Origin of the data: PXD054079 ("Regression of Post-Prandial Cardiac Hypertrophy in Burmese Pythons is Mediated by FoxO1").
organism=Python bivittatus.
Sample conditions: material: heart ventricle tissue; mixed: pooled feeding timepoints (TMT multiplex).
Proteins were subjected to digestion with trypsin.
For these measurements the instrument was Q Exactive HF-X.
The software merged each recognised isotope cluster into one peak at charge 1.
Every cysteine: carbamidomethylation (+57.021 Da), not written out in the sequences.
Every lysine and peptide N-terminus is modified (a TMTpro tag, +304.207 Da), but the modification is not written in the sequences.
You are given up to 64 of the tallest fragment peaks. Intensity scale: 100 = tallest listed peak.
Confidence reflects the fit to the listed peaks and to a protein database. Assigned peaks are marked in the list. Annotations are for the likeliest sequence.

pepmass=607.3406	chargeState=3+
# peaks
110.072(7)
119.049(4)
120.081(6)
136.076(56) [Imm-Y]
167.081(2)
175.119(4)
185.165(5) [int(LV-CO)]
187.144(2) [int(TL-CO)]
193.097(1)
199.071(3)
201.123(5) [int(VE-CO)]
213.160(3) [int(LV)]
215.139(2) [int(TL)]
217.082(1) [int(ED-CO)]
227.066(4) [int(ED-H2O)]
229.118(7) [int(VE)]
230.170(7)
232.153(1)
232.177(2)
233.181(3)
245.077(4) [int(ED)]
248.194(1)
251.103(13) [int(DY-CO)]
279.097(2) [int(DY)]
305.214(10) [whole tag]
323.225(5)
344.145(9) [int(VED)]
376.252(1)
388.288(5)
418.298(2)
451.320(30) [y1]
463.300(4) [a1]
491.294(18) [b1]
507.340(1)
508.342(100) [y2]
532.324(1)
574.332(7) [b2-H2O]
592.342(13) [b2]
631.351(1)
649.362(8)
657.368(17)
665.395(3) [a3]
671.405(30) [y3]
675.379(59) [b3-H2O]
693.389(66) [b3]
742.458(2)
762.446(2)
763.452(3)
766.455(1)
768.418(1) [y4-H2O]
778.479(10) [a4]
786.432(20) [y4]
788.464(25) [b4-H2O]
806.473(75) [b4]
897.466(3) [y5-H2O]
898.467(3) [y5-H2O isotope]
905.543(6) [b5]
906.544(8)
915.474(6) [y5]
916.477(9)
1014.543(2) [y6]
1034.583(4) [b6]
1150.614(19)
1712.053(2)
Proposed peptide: WTTLVEDYGK
Assignment confidence: 99%
Mods: only the fixed ones
Elemental formula: C72[13C]14H132N14[15N]4O24
Calculated monoisotopic mass: 1819.0013 Da
Precursor error: -0.7 ppm
Organism: Python bivittatus
Precursor neutral mass: 1819.000 Da